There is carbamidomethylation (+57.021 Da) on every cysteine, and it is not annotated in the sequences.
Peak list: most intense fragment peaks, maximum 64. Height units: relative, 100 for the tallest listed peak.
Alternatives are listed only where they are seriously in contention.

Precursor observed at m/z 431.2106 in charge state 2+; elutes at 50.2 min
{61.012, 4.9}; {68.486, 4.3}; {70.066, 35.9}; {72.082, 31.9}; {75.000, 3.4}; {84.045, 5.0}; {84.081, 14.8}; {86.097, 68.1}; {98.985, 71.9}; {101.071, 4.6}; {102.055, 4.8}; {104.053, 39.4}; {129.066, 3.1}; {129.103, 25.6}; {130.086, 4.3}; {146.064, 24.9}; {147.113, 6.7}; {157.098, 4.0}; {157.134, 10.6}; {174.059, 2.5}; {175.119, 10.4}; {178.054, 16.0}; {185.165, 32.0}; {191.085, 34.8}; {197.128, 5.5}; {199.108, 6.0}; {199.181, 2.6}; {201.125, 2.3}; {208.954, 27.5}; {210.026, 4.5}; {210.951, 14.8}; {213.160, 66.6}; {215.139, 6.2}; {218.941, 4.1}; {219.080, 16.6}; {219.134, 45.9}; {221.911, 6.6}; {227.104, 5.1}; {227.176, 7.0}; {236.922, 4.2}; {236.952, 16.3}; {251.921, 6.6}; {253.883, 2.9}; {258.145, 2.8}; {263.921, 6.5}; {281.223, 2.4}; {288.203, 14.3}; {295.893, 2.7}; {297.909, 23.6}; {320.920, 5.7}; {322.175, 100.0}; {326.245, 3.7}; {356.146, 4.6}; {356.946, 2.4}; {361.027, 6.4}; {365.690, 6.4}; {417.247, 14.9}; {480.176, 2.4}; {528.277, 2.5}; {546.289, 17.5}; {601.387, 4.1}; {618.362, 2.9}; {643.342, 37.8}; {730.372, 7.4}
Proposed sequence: MSPEELR
Confidence: 0.70
Also possible: MSPEEIR 0.25
The I/L forms fit the peaks equally well.
Precursor neutral mass: 860.407 Da
Fragment matches (best match): {"y1": 175.119, "y2": 288.203, "y3": 417.247, "y4": 546.289, "y5": 643.342, "y5++": 322.175, "y6": 730.372, "y6++": 365.690, "b2": 219.080, "y4-H2O": 528.277, "a2": 191.085, "PE-CO internal": 199.108, "PE internal": 227.104, "PEE internal": 356.146, "Imm-P": 70.066, "Imm-E-H2O": 84.045, "Imm-L/I": 86.097, "Imm-E": 102.055, "Imm-M": 104.053}

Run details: Source organism: Staphylococcus aureus. The sample: material: cytoplasmic proteins; method: label-free nanoLC-MS/MS. Proteolysis: trypsin.